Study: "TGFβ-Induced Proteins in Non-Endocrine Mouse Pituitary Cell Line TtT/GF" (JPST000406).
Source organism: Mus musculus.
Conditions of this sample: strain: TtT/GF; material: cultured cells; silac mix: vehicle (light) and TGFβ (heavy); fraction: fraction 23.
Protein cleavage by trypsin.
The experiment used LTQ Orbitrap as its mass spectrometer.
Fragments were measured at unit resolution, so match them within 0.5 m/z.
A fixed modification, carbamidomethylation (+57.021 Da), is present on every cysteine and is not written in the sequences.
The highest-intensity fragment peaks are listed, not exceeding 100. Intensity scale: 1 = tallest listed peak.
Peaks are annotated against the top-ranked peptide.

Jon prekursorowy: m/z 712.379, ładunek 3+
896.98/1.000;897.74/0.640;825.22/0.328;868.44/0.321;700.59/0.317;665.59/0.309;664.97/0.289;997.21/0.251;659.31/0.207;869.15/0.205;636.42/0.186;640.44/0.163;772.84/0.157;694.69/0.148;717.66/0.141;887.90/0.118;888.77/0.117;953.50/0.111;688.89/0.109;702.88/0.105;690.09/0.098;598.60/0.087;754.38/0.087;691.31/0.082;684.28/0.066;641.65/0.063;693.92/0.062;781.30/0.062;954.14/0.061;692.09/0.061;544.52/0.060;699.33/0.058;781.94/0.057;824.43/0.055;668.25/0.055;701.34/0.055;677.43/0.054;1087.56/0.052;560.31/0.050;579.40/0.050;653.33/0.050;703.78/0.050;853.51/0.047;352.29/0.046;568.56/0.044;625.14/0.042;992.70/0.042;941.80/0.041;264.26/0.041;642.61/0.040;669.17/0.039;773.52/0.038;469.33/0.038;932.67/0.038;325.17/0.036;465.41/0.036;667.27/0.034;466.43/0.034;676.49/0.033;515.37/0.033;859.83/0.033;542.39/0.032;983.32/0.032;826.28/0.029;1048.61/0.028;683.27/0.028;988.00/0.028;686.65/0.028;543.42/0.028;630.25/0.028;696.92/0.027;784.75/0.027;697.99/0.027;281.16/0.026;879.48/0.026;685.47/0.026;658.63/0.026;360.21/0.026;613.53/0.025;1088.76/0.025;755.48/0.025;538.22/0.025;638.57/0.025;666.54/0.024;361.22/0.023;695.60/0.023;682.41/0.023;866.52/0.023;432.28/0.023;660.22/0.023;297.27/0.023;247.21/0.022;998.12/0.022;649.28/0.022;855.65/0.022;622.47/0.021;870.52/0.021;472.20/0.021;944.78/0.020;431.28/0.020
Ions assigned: y8 at 754.38 | y9 +V at 853.51 | y11 +PH at 1087.56 | y14 2+ +PSR(+6.02) at 717.66 | y16 2+ +SQ at 825.22 | y17 2+ +S at 868.44 | y18 2+ +G at 896.98 | y19 2+ +L at 953.50 | y19 3+ at 636.42 | y20 2+ +S at 997.21 | y21 3+ +A at 688.89 | b11 at 1048.61 | y18-H2O 2+ at 887.90 | y18 3+ or b19-H2O 3+ at 598.60 | y8 isotope at 755.48 | y11 isotope at 1088.76
Assignment: AASLGSSQPSR(+6.02)PHVGEAATATK(+6.02)
Conf.: 99%
Molecular formula: C76[13C]12H147N29O32; Share of listed intensity explained: 35%; Backbone bonds with an ion: 10 of 21; From protein: Calpastatin (Cast, P51125); Neutral mass: 2134.115 Da